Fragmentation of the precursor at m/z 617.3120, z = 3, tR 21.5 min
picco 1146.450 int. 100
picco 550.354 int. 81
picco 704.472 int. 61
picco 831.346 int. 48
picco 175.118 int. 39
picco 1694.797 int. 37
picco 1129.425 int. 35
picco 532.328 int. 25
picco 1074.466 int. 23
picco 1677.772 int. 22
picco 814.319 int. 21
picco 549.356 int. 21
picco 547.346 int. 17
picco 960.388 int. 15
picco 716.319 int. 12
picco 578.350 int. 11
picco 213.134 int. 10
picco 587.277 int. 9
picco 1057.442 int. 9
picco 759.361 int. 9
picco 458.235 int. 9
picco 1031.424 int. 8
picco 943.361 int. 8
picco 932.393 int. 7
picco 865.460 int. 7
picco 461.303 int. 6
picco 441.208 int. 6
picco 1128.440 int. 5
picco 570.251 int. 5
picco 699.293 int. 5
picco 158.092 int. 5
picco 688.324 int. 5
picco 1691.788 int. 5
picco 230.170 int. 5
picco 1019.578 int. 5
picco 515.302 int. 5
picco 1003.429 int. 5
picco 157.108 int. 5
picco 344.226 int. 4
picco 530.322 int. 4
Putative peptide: RTAEEEDEADPK(+304.21)R - 0.99
Modified residues: a TMTpro tag on K12 | Molecular formula: C69[13C]7H125N21[15N]2O30 | Theoretical neutral mass: 1848.9138 Da | Precursor mass error: +0.2 ppm | Share of listed intensity explained: 59% | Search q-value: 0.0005 | From protein: Parathymosin (Ptms, Q9D0J8) | Location: 80-92 | Species: Mus musculus | Residues whose order the peaks leave open: R1-E4, P11-K12
Matched peaks: 157.108 (y1-H2O), 158.092 (y1-NH3), 175.118 (y1), 344.226 (y3-NH3^2), 441.208 (b4-NH3), 458.235 (b4), 570.251 (b5-NH3), 587.277 (b5), 688.324 (a6), 699.293 (b6-NH3), 704.472 (y3), 716.319 (b6), 814.319 (b7-NH3), 831.346 (b7), 932.393 (a8), 943.361 (b8-NH3), 960.388 (b8), 1003.429 (a9), 1019.578 (y6), 1031.424 (b9), 1128.440 (b10-H2O), 1129.425 (b10-NH3), 1146.450 (b10)

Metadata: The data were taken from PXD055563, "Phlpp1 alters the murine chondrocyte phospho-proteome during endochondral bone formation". The specimen is from Mus musculus. Recorded for this sample: material: chondrocytes; extract: total protein (unenriched); fraction: 11. Digestion protease: trypsin. What were the spectra measured on? Orbitrap Fusion Lumos.